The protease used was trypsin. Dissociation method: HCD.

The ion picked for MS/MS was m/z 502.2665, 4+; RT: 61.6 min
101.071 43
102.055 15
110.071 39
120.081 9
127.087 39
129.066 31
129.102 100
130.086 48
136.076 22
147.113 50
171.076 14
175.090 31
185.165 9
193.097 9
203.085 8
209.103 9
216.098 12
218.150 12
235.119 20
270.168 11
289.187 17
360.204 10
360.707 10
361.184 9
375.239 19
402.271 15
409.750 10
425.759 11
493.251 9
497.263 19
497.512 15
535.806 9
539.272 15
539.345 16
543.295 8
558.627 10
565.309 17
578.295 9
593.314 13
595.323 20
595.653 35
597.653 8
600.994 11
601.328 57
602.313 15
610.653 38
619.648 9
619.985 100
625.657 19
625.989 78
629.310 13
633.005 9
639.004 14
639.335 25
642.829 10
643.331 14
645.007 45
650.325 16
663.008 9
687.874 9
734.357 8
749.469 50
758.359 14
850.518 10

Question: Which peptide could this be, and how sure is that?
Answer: GASPHATAKN(deam)GYTPLHIAAK (95%)

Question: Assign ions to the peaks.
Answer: y1-H2O at 129.10 | y7 at 749.47 | y1 at 147.11 | y1-NH3 at 130.09 | a2 at 101.07 | immonium H at 110.07 | b2 at 129.07 | immonium Y at 136.08 | y7++ at 375.24 | y16+++ at 565.31 | y3 at 289.19 | y4 at 402.27 | y11++ at 593.31 | b3 at 216.10 | y2 at 218.15 | y8++ at 425.76 | y5++ at 270.17 | y8 at 850.52 | y10++ at 535.81 | y17+++ at 597.65 | b15++ at 734.36

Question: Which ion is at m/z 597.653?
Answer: m/z 597.653 is due to y17+++, that is, the last 17 residues (PHATAKNGYTPLHIAAK), charge 3+.

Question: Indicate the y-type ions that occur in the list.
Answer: y1, y2, y3, y4, y5, y7, y8, y10, y11, y16 and y17.